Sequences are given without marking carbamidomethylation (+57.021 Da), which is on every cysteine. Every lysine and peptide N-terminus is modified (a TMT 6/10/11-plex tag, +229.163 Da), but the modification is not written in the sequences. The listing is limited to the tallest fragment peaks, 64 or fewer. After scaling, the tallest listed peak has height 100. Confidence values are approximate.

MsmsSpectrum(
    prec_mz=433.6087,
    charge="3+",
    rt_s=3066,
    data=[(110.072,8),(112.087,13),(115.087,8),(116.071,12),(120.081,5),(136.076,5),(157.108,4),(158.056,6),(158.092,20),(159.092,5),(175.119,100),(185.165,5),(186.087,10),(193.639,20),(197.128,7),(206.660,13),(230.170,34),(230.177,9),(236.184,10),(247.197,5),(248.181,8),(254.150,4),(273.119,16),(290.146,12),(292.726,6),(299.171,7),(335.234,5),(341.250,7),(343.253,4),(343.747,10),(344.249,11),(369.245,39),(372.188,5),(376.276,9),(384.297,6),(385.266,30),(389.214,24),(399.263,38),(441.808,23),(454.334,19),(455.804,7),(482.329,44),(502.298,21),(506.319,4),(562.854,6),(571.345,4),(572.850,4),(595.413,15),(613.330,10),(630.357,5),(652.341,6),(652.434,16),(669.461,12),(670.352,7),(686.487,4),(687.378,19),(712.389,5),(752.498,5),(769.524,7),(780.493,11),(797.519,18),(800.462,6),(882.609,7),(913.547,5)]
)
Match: RLLGQIVDR [secure]
Mods: only the fixed ones
Share of listed intensity explained: 62%
Source protein: Far upstream element-binding protein 3 (FUBP3, Q96I24)
Protein's organism: Homo sapiens
Precursor neutral mass: 1297.804 Da
Residues the ladder does not order: none
Peak identities:
175.119: y1 +R
290.146: y2 +D
389.214: y3 +V
502.298: y4 +I
630.357: y5 +Q
687.378: y6 +G
800.462: y7 +L
913.547: y8 +L
193.639: b1(2+) +R
669.461: b4 +LLG
335.234: b4(2+)
797.519: b5 +Q
399.263: b5(2+)
455.804: b6(2+) +I
562.854: b8(2+) +VD
157.108: y1-18
158.092: y1-17
273.119: y2-17
372.188: y3-17
613.330: y5-17
670.352: y6-17
482.329: b2-17
595.413: b3-17
652.434: b4-17
780.493: b5-17
769.524: a5
186.087: internal GQ
299.171: internal LGQ
112.087: imm. R-17
230.170: cleaved tag

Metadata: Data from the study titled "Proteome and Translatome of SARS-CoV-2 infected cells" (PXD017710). Sample from Homo sapiens. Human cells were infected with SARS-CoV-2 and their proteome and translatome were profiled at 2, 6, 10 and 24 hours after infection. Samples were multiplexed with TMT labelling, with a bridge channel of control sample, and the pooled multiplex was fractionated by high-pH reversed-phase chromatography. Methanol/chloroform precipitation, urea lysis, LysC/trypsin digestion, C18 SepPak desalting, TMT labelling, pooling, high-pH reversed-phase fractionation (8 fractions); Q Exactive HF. The sample: run type: fraction series; material: cells; fraction: 6. Peptides were produced with trypsin as the protease. Spectra from Q Exactive HF, fragmentation method HCD.